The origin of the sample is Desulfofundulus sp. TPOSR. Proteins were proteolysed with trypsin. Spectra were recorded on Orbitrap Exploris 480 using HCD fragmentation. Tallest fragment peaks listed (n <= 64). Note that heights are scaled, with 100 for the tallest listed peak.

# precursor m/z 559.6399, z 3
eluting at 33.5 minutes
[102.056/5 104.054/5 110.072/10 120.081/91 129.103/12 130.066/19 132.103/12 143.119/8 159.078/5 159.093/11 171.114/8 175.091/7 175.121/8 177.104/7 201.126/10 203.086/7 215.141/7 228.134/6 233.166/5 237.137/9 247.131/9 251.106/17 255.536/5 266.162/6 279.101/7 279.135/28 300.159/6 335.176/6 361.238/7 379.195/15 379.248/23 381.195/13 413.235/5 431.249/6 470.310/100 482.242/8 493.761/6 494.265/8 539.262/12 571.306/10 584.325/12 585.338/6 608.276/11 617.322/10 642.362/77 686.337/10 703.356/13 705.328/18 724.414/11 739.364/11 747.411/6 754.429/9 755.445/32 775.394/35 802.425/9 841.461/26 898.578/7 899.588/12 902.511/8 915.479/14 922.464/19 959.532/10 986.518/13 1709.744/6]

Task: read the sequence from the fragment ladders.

The 3+ precursor at m/z 559.6399 corresponds to a neutral mass of 1675.898 Da.

y ions read from the C-terminal end; the starting point is water plus a proton (19.018):
y1 175.121: +156.103 = R
y(n) 470.310: +295.189 = residues not identified by this step
y(n) 585.338: +115.028 = D
y(n) 642.362: +57.024 = G
y(n) 755.445: +113.083 = L/I
y(n) 902.511: +147.066 = F
y(n) 959.532: +57.021 = G
Spacing between the final y ion and MH+: 717.37 = residues not identified by this step

The b series is read from the N-terminus and starts from a proton (1.007):
b2 237.137: +236.130 = tentatively H + V, order unknown
b4 431.249: +194.112 = perhaps P + P
b5 617.322: +186.073 = W
b7 775.394: +158.072 = tentatively A + S, or G + T, order unknown
b8 922.464: +147.070 = F

Joining the ladders at b 617.322 and y 959.532: 101.06 = T

Putting the steps together: [236.130][194.112]WTGFLGD[295.189]R. This is not a full sequence. I and L are not distinguished.

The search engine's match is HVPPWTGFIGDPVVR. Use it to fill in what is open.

236.130 Da is HV, whose residues add up to 236.127.
194.112 Da is PP, whose residues add up to 194.106.
295.189 Da is PVV, whose residues add up to 295.190.
Calculated mass 1675.883 Da; observed 1675.898 Da.

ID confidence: high
Ion assignments: 470.310 -> y4, 120.081 -> imm F, 642.362 -> y6, 775.394 -> b7, 755.445 -> y7, 922.464 -> b8, 379.195 -> b7-H2O^2, 381.195 -> internal PPW, 539.262 -> internal PPWTG, 159.093 -> imm W, 959.532 -> y9, 617.322 -> b5, 686.337 -> internal PPWTGF, 110.072 -> imm H, 237.137 -> b2, 175.121 -> y1, 482.242 -> internal PPWT, 902.511 -> y8, 143.119 -> internal IG-CO, 171.114 -> internal IG, 585.338 -> y5, 431.249 -> b4, 300.159 -> b5-H2O^2, 159.078 -> internal TG, 413.235 -> b4-H2O